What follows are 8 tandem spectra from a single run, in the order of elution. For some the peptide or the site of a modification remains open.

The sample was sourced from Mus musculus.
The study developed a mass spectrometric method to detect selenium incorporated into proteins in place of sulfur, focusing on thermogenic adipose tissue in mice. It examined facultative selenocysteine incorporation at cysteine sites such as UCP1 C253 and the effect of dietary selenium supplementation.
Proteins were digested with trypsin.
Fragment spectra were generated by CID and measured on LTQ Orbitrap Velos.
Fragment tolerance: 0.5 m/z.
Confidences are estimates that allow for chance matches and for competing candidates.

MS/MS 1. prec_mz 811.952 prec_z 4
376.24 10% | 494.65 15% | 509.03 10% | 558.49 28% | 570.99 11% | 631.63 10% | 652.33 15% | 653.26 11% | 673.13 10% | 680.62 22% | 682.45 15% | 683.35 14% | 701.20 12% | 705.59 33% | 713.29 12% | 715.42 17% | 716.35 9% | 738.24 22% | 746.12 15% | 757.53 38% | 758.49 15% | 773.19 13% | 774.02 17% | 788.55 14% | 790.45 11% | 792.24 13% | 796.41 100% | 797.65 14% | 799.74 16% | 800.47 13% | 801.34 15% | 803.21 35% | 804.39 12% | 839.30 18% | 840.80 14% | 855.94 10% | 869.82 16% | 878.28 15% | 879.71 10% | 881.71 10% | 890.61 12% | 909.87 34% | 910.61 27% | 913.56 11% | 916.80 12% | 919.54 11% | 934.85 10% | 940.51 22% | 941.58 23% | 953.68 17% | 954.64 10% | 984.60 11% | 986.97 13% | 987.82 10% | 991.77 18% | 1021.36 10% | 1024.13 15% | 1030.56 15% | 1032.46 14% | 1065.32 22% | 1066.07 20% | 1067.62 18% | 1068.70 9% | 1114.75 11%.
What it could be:
- (+229.16)-AAAHC(+125.05)AHVFTTVSQITAIEAQHLLK(+229.16) picked at isotope +1 (0.95)
Fragment annotation:
376.24 10% y1 | 494.65 15% ? | 509.03 10% b7++ | 558.49 28% b8++ | 570.99 11% ? | 631.63 10% ? | 652.33 15% ? | 653.26 11% ? | 673.13 10% ? | 680.62 22% ? | 682.45 15% b10++ | 683.35 14% ? | 701.20 12% ? | 705.59 33% ? | 713.29 12% ? | 715.42 17% ? | 716.35 9% ? | 738.24 22% ? | 746.12 15% ? | 757.53 38% ? | 758.49 15% ? | 773.19 13% ? | 774.02 17% ? | 788.55 14% ? | 790.45 11% ? | 792.24 13% ? | 796.41 100% ? | 797.65 14% ? | 799.74 16% ? | 800.47 13% ? | 801.34 15% ? | 803.21 35% ? | 804.39 12% ? | 839.30 18% ? | 840.80 14% ? | 855.94 10% ? | 869.82 16% ? | 878.28 15% ? | 879.71 10% ? | 881.71 10% ? | 890.61 12% ? | 909.87 34% ? | 910.61 27% ? | 913.56 11% ? | 916.80 12% ? | 919.54 11% ? | 934.85 10% ? | 940.51 22% ? | 941.58 23% ? | 953.68 17% ? | 954.64 10% ? | 984.60 11% ? | 986.97 13% ? | 987.82 10% ? | 991.77 18% y16++ | 1021.36 10% ? | 1024.13 15% ? | 1030.56 15% ? | 1032.46 14% b17++ | 1065.32 22% y17++ | 1066.07 20% ? | 1067.62 18% y7 | 1068.70 9% y7 13C | 1114.75 11% y18++.

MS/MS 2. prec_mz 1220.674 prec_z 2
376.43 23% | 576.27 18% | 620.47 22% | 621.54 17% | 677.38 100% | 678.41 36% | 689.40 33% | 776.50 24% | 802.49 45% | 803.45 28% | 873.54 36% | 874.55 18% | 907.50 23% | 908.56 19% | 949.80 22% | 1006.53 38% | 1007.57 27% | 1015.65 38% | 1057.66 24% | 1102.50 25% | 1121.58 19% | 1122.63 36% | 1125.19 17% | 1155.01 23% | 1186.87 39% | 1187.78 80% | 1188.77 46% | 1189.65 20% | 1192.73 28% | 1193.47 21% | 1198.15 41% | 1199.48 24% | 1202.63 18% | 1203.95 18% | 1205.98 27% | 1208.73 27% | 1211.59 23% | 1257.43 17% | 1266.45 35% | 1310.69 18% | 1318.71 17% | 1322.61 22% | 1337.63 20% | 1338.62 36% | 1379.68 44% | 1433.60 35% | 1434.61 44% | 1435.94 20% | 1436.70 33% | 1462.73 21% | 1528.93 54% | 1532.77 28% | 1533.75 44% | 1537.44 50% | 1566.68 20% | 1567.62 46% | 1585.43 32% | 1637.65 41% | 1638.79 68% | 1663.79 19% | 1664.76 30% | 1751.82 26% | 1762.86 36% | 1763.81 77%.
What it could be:
- (+229.16)-STASLLATQESDVMVGPFK(+229.16) picked at isotope +1 (0.99)
Fragment annotation:
376.43 23% y1 | 576.27 18% b4 | 620.47 22% y3 | 621.54 17% ? | 677.38 100% y4 | 678.41 36% y4 13C | 689.40 33% b5 | 776.50 24% y5 | 802.49 45% b6 | 803.45 28% b6 13C | 873.54 36% b7 | 874.55 18% b7 13C | 907.50 23% y6 | 908.56 19% ? | 949.80 22% ? | 1006.53 38% y7 | 1007.57 27% y7 13C | 1015.65 38% ? | 1057.66 24% ? | 1102.50 25% b9 | 1121.58 19% y8 | 1122.63 36% ? | 1125.19 17% ? | 1155.01 23% ? | 1186.87 39% ? | 1187.78 80% ? | 1188.77 46% ? | 1189.65 20% ? | 1192.73 28% ? | 1193.47 21% ? | 1198.15 41% ? | 1199.48 24% ? | 1202.63 18% ? | 1203.95 18% ? | 1205.98 27% ? | 1208.73 27% y9 | 1211.59 23% ? | 1257.43 17% ? | 1266.45 35% ? | 1310.69 18% ? | 1318.71 17% b11 | 1322.61 22% ? | 1337.63 20% y10 | 1338.62 36% ? | 1379.68 44% ? | 1433.60 35% b12 | 1434.61 44% ? | 1435.94 20% ? | 1436.70 33% ? | 1462.73 21% ? | 1528.93 54% ? | 1532.77 28% b13 | 1533.75 44% ? | 1537.44 50% ? | 1566.68 20% y12 | 1567.62 46% ? | 1585.43 32% ? | 1637.65 41% y13 | 1638.79 68% ? | 1663.79 19% b14 | 1664.76 30% ? | 1751.82 26% ? | 1762.86 36% b15 | 1763.81 77% ?.

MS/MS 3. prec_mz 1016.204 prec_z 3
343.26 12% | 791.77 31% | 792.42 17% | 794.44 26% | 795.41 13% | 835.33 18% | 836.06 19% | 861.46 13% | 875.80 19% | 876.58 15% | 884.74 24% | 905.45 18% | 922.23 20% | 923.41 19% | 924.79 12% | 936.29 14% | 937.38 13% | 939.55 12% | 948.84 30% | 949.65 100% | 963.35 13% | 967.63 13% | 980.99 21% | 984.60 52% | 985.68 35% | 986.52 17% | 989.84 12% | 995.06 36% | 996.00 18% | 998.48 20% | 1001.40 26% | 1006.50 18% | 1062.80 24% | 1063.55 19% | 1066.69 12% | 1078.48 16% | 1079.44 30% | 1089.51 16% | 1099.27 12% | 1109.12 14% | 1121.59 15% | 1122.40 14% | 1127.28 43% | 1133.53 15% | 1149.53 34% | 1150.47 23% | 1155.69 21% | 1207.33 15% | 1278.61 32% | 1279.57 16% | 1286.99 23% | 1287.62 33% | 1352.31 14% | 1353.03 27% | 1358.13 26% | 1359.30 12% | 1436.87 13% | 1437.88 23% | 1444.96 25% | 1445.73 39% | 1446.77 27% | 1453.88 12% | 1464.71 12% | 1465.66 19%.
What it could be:
- (+229.16)-LMPLLRQ(+0.98)EELESVEAGVQGGAFEGTR (0.55)
- (+229.16)-LMPLLRQEELESVEAGVQGGAFEGTR picked at isotope +1 (0.15)
- (+229.16)-LMPLLRQEELESVEAGVQ(+0.98)GGAFEGTR (0.10)
Fragment annotation (top candidate):
343.26 12% b1 | 791.77 31% b11++ | 792.42 17% ? | 794.44 26% y8 | 795.41 13% y8 13C | 835.33 18% ? | 836.06 19% ? | 861.46 13% ? | 875.80 19% ? | 876.58 15% ? | 884.74 24% ? | 905.45 18% y9-NH3 | 922.23 20% ? | 923.41 19% ? | 924.79 12% ? | 936.29 14% ? | 937.38 13% ? | 939.55 12% ? | 948.84 30% ? | 949.65 100% b14++ | 963.35 13% ? | 967.63 13% ? | 980.99 21% ? | 984.60 52% ? | 985.68 35% ? | 986.52 17% ? | 989.84 12% ? | 995.06 36% ? | 996.00 18% ? | 998.48 20% ? | 1001.40 26% ? | 1006.50 18% ? | 1062.80 24% ? | 1063.55 19% ? | 1066.69 12% ? | 1078.48 16% y11 | 1079.44 30% ? | 1089.51 16% ? | 1099.27 12% ? | 1109.12 14% ? | 1121.59 15% ? | 1122.40 14% ? | 1127.28 43% b18++ | 1133.53 15% ? | 1149.53 34% y12 | 1150.47 23% y12 13C | 1155.69 21% b19++ | 1207.33 15% ? | 1278.61 32% y13 | 1279.57 16% y13 13C | 1286.99 23% ? | 1287.62 33% y24++ | 1352.31 14% ? | 1353.03 27% y25++ | 1358.13 26% b23++ | 1359.30 12% ? | 1436.87 13% b25++ or b10-NH3 | 1437.88 23% ? | 1444.96 25% ? | 1445.73 39% ? | 1446.77 27% ? | 1453.88 12% b10 | 1464.71 12% y15 | 1465.66 19% ?.

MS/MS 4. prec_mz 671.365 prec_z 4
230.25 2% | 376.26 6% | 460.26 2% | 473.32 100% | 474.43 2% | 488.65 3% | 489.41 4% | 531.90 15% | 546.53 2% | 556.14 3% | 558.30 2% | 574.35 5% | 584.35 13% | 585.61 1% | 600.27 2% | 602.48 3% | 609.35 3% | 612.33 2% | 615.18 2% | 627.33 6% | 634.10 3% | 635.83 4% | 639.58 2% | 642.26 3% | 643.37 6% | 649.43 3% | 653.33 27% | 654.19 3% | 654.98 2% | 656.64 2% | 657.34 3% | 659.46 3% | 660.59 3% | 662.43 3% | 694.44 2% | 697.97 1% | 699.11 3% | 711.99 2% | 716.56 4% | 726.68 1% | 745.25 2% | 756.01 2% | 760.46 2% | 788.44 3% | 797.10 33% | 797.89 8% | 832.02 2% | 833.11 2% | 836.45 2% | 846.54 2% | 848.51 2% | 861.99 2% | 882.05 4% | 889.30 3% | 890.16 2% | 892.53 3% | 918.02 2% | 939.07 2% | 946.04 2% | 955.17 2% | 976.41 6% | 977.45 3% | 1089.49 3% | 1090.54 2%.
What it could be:
- (+229.16)-QMLMDAGLPVIHC(+125.05)PSHIIPVR picked at isotope +1 (0.60)
Fragment annotation:
230.25 2% ? | 376.26 6% ? | 460.26 2% ? | 473.32 100% ? | 474.43 2% ? | 488.65 3% ? | 489.41 4% b2 | 531.90 15% y13+++ | 546.53 2% ? | 556.14 3% ? | 558.30 2% ? | 574.35 5% ? | 584.35 13% b3-H2O | 585.61 1% ? | 600.27 2% ? | 602.48 3% b3 | 609.35 3% ? | 612.33 2% ? | 615.18 2% ? | 627.33 6% ? | 634.10 3% ? | 635.83 4% ? | 639.58 2% ? | 642.26 3% ? | 643.37 6% b10++ | 649.43 3% ? | 653.33 27% ? | 654.19 3% ? | 654.98 2% ? | 656.64 2% ? | 657.34 3% ? | 659.46 3% ? | 660.59 3% ? | 662.43 3% ? | 694.44 2% ? | 697.97 1% ? | 699.11 3% y11++ | 711.99 2% ? | 716.56 4% ? | 726.68 1% ? | 745.25 2% ? | 756.01 2% ? | 760.46 2% ? | 788.44 3% ? | 797.10 33% y13++ | 797.89 8% ? | 832.02 2% ? | 833.11 2% ? | 836.45 2% ? | 846.54 2% ? | 848.51 2% ? | 861.99 2% ? | 882.05 4% y15++ | 889.30 3% ? | 890.16 2% ? | 892.53 3% ? | 918.02 2% ? | 939.07 2% ? | 946.04 2% ? | 955.17 2% ? | 976.41 6% b7 | 977.45 3% b7 13C | 1089.49 3% b8 | 1090.54 2% b8 13C.

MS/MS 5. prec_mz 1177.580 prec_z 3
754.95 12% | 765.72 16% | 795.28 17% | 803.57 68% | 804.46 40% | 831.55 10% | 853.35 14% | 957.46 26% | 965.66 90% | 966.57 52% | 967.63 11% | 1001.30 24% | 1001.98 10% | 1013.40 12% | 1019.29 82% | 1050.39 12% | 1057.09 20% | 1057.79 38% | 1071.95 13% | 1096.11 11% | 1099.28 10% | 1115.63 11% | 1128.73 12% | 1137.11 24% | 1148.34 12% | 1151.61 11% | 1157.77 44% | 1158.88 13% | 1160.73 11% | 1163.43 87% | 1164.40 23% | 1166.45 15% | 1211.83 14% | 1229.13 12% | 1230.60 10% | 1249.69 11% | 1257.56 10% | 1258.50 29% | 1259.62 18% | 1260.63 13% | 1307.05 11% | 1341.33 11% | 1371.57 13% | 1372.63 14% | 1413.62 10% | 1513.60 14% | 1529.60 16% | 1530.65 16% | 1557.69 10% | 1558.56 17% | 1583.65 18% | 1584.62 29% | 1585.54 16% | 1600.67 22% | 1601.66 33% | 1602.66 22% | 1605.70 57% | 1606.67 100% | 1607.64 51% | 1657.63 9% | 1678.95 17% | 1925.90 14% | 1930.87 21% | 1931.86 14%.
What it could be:
- (+229.16)-AM(+15.99)DDT(+27.99)FYLSNVAPQVPHLNQNAWNNLER (0.25)
- (+229.16)-AM(+15.99)DDTFYLS(+27.99)NVAPQVPHLNQNAWNNLER (0.10)
Localization is not certain.
Fragment annotation (top candidate):
754.95 12% y12++ | 765.72 16% ? | 795.28 17% ? | 803.57 68% y13++ | 804.46 40% ? | 831.55 10% y6 | 853.35 14% y14++ | 957.46 26% ? | 965.66 90% y16++ | 966.57 52% ? | 967.63 11% ? | 1001.30 24% y17++ | 1001.98 10% ? | 1013.40 12% ? | 1019.29 82% ? | 1050.39 12% y18++ | 1057.09 20% ? | 1057.79 38% ? | 1071.95 13% ? | 1096.11 11% ? | 1099.28 10% ? | 1115.63 11% ? | 1128.73 12% ? | 1137.11 24% b18++ | 1148.34 12% ? | 1151.61 11% ? | 1157.77 44% ? | 1158.88 13% ? | 1160.73 11% ? | 1163.43 87% ? | 1164.40 23% ? | 1166.45 15% ? | 1211.83 14% ? | 1229.13 12% ? | 1230.60 10% b8 | 1249.69 11% ? | 1257.56 10% ? | 1258.50 29% y10 | 1259.62 18% y10 13C | 1260.63 13% ? | 1307.05 11% ? | 1341.33 11% ? | 1371.57 13% y11 | 1372.63 14% ? | 1413.62 10% b10-H2O | 1513.60 14% b11-NH3 | 1529.60 16% ? | 1530.65 16% b11 | 1557.69 10% b25++ | 1558.56 17% ? | 1583.65 18% b12-H2O | 1584.62 29% b12-NH3 | 1585.54 16% b12-NH3 13C | 1600.67 22% ? | 1601.66 33% b12 | 1602.66 22% b12 13C | 1605.70 57% y13 | 1606.67 100% y27-H2O++ | 1607.64 51% ? | 1657.63 9% ? | 1678.95 17% b27++ | 1925.90 14% b15 | 1930.87 21% ? | 1931.86 14% ?.

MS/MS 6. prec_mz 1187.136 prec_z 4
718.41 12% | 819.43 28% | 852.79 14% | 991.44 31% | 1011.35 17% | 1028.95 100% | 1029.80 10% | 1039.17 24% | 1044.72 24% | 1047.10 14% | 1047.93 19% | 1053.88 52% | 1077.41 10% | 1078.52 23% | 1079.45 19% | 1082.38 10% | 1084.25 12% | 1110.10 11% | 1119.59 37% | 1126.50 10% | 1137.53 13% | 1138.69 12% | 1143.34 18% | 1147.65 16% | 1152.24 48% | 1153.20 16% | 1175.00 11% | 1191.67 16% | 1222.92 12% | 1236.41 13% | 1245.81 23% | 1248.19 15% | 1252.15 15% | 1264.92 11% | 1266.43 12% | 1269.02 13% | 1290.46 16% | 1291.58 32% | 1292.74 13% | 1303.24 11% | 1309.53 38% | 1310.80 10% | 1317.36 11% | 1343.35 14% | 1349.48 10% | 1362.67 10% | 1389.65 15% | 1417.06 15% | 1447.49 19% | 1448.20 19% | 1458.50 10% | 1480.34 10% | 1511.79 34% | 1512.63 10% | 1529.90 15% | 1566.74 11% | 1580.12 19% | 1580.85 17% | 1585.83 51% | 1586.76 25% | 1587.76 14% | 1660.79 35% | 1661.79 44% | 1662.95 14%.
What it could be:
- (+229.16)-GPIWQEAPQLPVDPHRDTILSAIEQHPVVVISGDTGC(+125.05)GK(+229.16) picked at isotope +2 (0.85)
Fragment annotation:
718.41 12% y4 | 819.43 28% y5 | 852.79 14% ? | 991.44 31% y7 | 1011.35 17% ? | 1028.95 100% y26+++ | 1029.80 10% ? | 1039.17 24% ? | 1044.72 24% ? | 1047.10 14% y17++ | 1047.93 19% ? | 1053.88 52% b26+++ | 1077.41 10% ? | 1078.52 23% y8 | 1079.45 19% y8 13C | 1082.38 10% ? | 1084.25 12% ? | 1110.10 11% ? | 1119.59 37% ? | 1126.50 10% ? | 1137.53 13% ? | 1138.69 12% ? | 1143.34 18% ? | 1147.65 16% ? | 1152.24 48% b29+++ | 1153.20 16% ? | 1175.00 11% ? | 1191.67 16% y9 | 1222.92 12% ? | 1236.41 13% ? | 1245.81 23% ? | 1248.19 15% ? | 1252.15 15% ? | 1264.92 11% ? | 1266.43 12% ? | 1269.02 13% ? | 1290.46 16% ? | 1291.58 32% ? | 1292.74 13% ? | 1303.24 11% ? | 1309.53 38% ? | 1310.80 10% ? | 1317.36 11% b22-H2O++ | 1343.35 14% ? | 1349.48 10% ? | 1362.67 10% ? | 1389.65 15% y11 | 1417.06 15% ? | 1447.49 19% b24++ | 1448.20 19% ? | 1458.50 10% ? | 1480.34 10% ? | 1511.79 34% b25++ | 1512.63 10% ? | 1529.90 15% ? | 1566.74 11% ? | 1580.12 19% b26++ | 1580.85 17% ? | 1585.83 51% y13 | 1586.76 25% y13 13C | 1587.76 14% ? | 1660.79 35% b13 | 1661.79 44% b13 13C | 1662.95 14% ?.

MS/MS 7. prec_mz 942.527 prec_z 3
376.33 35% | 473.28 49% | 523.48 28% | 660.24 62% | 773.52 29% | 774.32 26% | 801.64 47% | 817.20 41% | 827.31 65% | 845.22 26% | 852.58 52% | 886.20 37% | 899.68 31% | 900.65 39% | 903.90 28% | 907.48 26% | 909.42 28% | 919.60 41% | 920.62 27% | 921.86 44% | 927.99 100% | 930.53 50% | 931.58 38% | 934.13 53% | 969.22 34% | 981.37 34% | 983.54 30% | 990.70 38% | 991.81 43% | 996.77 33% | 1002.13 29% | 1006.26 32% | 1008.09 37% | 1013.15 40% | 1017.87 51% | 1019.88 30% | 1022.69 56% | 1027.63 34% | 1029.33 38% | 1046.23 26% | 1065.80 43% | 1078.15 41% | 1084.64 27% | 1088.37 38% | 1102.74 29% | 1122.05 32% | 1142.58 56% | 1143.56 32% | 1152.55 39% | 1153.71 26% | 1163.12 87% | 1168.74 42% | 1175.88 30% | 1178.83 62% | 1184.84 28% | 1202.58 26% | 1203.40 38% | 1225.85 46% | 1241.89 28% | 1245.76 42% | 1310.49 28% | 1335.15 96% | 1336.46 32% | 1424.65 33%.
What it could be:
- (+229.16)-VELS(+27.99)DVQNPAISITDNVLHFK(+229.16) (0.80)
Fragment annotation:
376.33 35% y1 | 473.28 49% ? | 523.48 28% y2 | 660.24 62% y3 | 773.52 29% y4 | 774.32 26% ? | 801.64 47% b5 | 817.20 41% ? | 827.31 65% ? | 845.22 26% ? | 852.58 52% ? | 886.20 37% ? | 899.68 31% y14++ | 900.65 39% b6 | 903.90 28% ? | 907.48 26% ? | 909.42 28% ? | 919.60 41% ? | 920.62 27% ? | 921.86 44% ? | 927.99 100% ? | 930.53 50% ? | 931.58 38% ? | 934.13 53% ? | 969.22 34% ? | 981.37 34% ? | 983.54 30% ? | 990.70 38% ? | 991.81 43% ? | 996.77 33% ? | 1002.13 29% ? | 1006.26 32% ? | 1008.09 37% ? | 1013.15 40% y16++ | 1017.87 51% ? | 1019.88 30% ? | 1022.69 56% ? | 1027.63 34% ? | 1029.33 38% ? | 1046.23 26% ? | 1065.80 43% ? | 1078.15 41% ? | 1084.64 27% y7-NH3 | 1088.37 38% ? | 1102.74 29% ? | 1122.05 32% ? | 1142.58 56% b8 | 1143.56 32% b8 13C | 1152.55 39% b19++ | 1153.71 26% ? | 1163.12 87% ? | 1168.74 42% ? | 1175.88 30% y19-H2O++ | 1178.83 62% ? | 1184.84 28% y19++ | 1202.58 26% y8 | 1203.40 38% ? | 1225.85 46% b20++ | 1241.89 28% ? | 1245.76 42% ? | 1310.49 28% ? | 1335.15 96% ? | 1336.46 32% ? | 1424.65 33% ?.

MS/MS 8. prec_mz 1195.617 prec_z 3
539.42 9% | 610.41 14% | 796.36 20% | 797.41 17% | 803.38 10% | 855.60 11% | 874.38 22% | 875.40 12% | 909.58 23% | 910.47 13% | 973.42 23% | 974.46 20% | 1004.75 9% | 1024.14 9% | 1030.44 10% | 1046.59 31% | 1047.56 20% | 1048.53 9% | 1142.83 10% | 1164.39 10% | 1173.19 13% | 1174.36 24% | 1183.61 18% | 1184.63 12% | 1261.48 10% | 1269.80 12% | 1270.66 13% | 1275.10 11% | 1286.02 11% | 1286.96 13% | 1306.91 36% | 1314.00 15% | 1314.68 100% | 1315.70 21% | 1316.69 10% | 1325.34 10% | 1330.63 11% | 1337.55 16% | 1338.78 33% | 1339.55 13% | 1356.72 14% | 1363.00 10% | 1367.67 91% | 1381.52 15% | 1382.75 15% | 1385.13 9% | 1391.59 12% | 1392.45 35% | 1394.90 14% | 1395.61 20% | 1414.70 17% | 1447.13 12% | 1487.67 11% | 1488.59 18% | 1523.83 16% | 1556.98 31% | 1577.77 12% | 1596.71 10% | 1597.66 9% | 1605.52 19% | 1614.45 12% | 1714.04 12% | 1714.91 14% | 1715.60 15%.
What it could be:
- (+229.16)-QDSNEAVGGFFSQIGQLYMVHHLWAYK(+229.16) picked at isotope +1 (0.70)
Fragment annotation:
539.42 9% y2 | 610.41 14% y3 | 796.36 20% y4 | 797.41 17% ? | 803.38 10% b5 | 855.60 11% b14++ | 874.38 22% b6 | 875.40 12% b6 13C | 909.58 23% y5 or y12++ | 910.47 13% ? | 973.42 23% b7 | 974.46 20% ? | 1004.75 9% b17++ | 1024.14 9% ? | 1030.44 10% b8 | 1046.59 31% y6 | 1047.56 20% y6 13C | 1048.53 9% ? | 1142.83 10% ? | 1164.39 10% ? | 1173.19 13% ? | 1174.36 24% ? | 1183.61 18% y7 | 1184.63 12% y7 13C | 1261.48 10% ? | 1269.80 12% b21++ | 1270.66 13% ? | 1275.10 11% ? | 1286.02 11% ? | 1286.96 13% ? | 1306.91 36% ? | 1314.00 15% ? | 1314.68 100% ? | 1315.70 21% ? | 1316.69 10% ? | 1325.34 10% ? | 1330.63 11% ? | 1337.55 16% ? | 1338.78 33% ? | 1339.55 13% ? | 1356.72 14% ? | 1363.00 10% ? | 1367.67 91% ? | 1381.52 15% b11 | 1382.75 15% ? | 1385.13 9% ? | 1391.59 12% ? | 1392.45 35% ? | 1394.90 14% b23++ | 1395.61 20% ? | 1414.70 17% ? | 1447.13 12% ? | 1487.67 11% b24++ | 1488.59 18% ? | 1523.83 16% ? | 1556.98 31% ? | 1577.77 12% ? | 1596.71 10% b13 | 1597.66 9% b13 13C | 1605.52 19% ? | 1614.45 12% ? | 1714.04 12% ? | 1714.91 14% ? | 1715.60 15% ?.